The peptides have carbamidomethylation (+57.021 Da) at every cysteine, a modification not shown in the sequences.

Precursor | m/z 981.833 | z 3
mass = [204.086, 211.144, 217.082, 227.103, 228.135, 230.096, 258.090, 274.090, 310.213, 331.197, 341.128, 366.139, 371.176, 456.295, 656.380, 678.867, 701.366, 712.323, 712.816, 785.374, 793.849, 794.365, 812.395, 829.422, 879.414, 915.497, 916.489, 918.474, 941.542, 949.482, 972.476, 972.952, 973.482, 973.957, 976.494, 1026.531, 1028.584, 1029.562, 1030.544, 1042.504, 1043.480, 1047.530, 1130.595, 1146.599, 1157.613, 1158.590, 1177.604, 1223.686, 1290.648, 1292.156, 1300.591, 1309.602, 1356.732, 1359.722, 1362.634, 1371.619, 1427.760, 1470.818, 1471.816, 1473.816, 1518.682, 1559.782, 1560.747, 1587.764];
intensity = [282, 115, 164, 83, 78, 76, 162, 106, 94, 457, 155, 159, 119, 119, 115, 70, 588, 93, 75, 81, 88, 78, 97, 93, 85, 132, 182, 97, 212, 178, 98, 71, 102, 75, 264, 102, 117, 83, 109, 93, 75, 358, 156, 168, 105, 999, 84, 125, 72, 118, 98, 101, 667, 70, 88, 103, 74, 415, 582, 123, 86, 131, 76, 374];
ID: SVLRPSQ(+0.98)FGGQPCTAPLVAFQPCIPSK
Assignment confidence: speculative
Other contenders: SVLRPSQFGGQ(+0.98)PCTAPLVAFQPCIPSK, speculative
Annotation (best match): 1158.59 = b11, 1356.73 = y12, 701.37 = y6, 331.20 = y3, 1587.76 = b15, 1047.53 = y9, 976.49 = y8, 916.49 = b8, 1146.60 = y10, 217.08 = internal SQ(+0.98), 258.09 = internal PC, 1130.60 = a11, 456.30 = b4, 371.18 = internal PCI, 656.38 = internal PLVAFQ, 211.14 = internal PL, 1030.54 = b10, 812.40 = y7-NH3, 310.21 = internal PLV, 829.42 = y7, 785.37 = b15-H2O^2+, 230.10 = internal PC-CO, 1427.76 = y13, 678.87 = y12^2+

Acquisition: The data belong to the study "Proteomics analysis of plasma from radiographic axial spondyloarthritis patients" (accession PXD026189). The analysed material came from Homo sapiens. Conditions of this sample: material: depleted plasma; treatment: adalimumab; clinical group: axial spondyloarthritis, non-responder. Protease used: trypsin. The data come from Q Exactive HF.